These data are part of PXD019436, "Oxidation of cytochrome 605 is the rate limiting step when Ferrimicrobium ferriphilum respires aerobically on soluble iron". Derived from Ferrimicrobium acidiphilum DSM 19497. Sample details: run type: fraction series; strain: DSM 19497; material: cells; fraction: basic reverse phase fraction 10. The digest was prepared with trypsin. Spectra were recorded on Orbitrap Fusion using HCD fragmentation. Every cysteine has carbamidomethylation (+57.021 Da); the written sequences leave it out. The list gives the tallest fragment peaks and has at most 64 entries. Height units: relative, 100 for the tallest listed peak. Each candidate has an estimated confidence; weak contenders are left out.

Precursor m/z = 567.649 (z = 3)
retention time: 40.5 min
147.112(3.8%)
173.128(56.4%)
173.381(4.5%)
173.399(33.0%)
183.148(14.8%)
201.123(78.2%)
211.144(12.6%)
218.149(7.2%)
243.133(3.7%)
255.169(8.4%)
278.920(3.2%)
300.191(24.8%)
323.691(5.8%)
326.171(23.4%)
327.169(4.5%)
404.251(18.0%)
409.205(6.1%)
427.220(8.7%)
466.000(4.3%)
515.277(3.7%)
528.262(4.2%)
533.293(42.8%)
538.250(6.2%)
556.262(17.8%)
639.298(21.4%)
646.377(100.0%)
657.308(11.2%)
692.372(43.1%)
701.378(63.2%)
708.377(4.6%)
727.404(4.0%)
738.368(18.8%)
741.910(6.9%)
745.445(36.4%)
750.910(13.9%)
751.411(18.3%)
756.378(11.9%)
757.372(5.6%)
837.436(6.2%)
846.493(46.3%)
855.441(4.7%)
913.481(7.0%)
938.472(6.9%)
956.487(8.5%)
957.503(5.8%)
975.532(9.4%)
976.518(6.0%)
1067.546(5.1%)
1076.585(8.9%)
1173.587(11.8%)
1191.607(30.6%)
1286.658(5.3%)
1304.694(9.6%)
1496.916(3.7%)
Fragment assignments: [(147.112, "y1 +K"), (218.149, "y2 +A"), (404.251, "y4 +SV"), (533.293, "y5 +E"), (646.377, "y6 +L"), (323.691, "y6^2"), (745.445, "y7 +V"), (846.493, "y8 +T"), (975.532, "y9 +E"), (1076.585, "y10 +T"), (1191.607, "y11 +D"), (1304.694, "y12 +L"), (701.378, "y13^2 +P"), (750.910, "y14^2 +V"), (201.123, "b2 +SL"), (300.191, "b3 +V"), (855.441, "b8"), (956.487, "b9 +T"), (515.277, "y5-H2O"), (1173.587, "y11-H2O"), (692.372, "y13-H2O^2"), (741.910, "y14-H2O^2"), (837.436, "b8-H2O"), (938.472, "b9-H2O"), (173.128, "a2"), (183.148, "int PL-CO"), (211.144, "int PL"), (243.133, "int LE"), (326.171, "int PLD"), (427.220, "int PLDT"), (556.262, "int PLDTE"), (657.308, "int PLDTET"), (751.411, "y14^2 13C")]
Proposed peptide: SLVPLDTETVLESVAK
How sure: 99%
Formula: C75H129N17O27; Calculated mass: 1699.9244 Da; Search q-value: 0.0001; Source protein: Acetoin:2,6-dichlorophenolindophenol oxidoreductase subunit beta (acoB, A0A0D8FYN8); Species: Ferrimicrobium acidiphilum; Order not shown by the fragments: S1-L2, S13-V14